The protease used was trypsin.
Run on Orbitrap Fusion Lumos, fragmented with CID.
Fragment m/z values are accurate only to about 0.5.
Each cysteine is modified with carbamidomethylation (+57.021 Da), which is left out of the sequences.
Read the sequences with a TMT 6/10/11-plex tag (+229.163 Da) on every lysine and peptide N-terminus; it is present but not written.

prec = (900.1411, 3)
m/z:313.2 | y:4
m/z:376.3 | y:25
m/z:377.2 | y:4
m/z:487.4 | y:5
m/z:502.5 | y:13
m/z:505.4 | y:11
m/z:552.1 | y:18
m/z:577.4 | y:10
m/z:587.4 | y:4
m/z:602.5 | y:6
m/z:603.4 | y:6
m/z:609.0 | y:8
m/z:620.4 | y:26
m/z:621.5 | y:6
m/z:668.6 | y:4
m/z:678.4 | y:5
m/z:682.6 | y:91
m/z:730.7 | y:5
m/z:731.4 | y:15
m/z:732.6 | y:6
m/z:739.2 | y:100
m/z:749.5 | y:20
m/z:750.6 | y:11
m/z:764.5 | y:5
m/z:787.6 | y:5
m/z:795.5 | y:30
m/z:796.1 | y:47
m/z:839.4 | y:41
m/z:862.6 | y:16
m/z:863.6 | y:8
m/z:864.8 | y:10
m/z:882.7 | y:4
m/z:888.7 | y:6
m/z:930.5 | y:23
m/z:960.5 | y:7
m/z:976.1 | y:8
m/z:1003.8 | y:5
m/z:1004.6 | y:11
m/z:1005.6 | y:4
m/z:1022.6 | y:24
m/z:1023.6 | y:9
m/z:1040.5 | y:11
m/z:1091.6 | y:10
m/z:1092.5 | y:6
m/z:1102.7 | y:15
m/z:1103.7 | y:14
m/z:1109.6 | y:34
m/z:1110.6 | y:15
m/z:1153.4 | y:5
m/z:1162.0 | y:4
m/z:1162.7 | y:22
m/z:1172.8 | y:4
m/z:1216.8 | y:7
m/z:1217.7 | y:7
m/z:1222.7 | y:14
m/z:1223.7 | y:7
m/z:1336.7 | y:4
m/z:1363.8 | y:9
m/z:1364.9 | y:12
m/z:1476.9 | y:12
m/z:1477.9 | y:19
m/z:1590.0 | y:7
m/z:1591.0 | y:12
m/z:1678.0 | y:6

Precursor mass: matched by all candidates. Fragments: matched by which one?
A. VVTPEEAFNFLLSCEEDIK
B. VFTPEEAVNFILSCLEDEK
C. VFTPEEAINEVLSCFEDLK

B, that is, VFTPEEAVNFILSCLEDEK.

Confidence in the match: very high
Labelled peaks: y1 376.3, y1 isotope 377.2, y2-H2O 487.4, b7++ 502.5, y2 505.4, b8++ 552.1, b3 577.4, y3-H2O 602.5, b9++ 609.0, y3 620.4, y3 isotope 621.5, y9++ 668.6, b10++ 682.6, y4-H2O 731.4, y4-H2O isotope 732.6, b11++ 739.2, y4 749.5, y4 isotope 750.6, b12++ 795.5, b13++ 839.4, y5 862.6, y5 isotope 863.6, y6 1022.6, y6 isotope 1023.6, b16++ 1040.5, y7-H2O 1091.6, b8 1102.7, y7 1109.6, y7 isotope 1110.6, b9 1216.8, y8 1222.7, y8 isotope 1223.7, b10 1363.8, b11 1476.9, b12 1590.0, y12-H2O 1678.0